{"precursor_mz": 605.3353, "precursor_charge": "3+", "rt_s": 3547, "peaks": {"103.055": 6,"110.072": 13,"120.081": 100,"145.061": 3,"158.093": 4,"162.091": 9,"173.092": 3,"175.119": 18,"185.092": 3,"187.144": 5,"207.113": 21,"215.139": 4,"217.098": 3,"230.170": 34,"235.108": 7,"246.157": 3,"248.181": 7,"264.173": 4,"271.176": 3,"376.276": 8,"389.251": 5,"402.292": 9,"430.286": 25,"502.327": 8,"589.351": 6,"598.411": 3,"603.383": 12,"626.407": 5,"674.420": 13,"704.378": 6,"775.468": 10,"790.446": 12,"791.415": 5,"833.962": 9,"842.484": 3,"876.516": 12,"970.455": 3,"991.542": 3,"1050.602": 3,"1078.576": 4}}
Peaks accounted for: 175.119 -> y1, 389.251 -> y3, 603.383 -> y5, 674.420 -> y6, 775.468 -> y7, 876.516 -> y8, 991.542 -> y9, 1078.576 -> y10, 790.446 -> y13++, 833.962 -> y14++, 235.108 -> b2, 158.093 -> y1-NH3, 271.176 -> y2-NH3, 217.098 -> b2-H2O, 207.113 -> a2, 145.061 -> internal SG, 173.092 -> internal TA, 187.144 -> internal TL-CO, 215.139 -> internal TL, 589.351 -> internal SGSK[+229.1629], 120.081 -> F immonium, 230.170 -> intact tag
Sequence: FSGSK[+229.1629]SDTTATLTIR [0.99]
Modifications: a TMT 6/10/11-plex tag on K5; Monoisotopic mass: 1812.9784 Da; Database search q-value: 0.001; Taxon: Bos taurus; Residues the ladder does not order: G3-K5, T11-L12, T13-I14

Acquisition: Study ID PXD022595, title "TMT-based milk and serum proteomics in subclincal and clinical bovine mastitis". The sample was sourced from Bos taurus. BCA protein assay; 35 µg protein reduced (DTT), alkylated (IAA), acetone-precipitated, trypsin-digested; TMT sixplex labelling with pooled internal standard; DDA LC-MS/MS on Q Exactive. The sample: material: serum. The peptides come from proteins digested with trypsin. Instrument of acquisition: Q Exactive.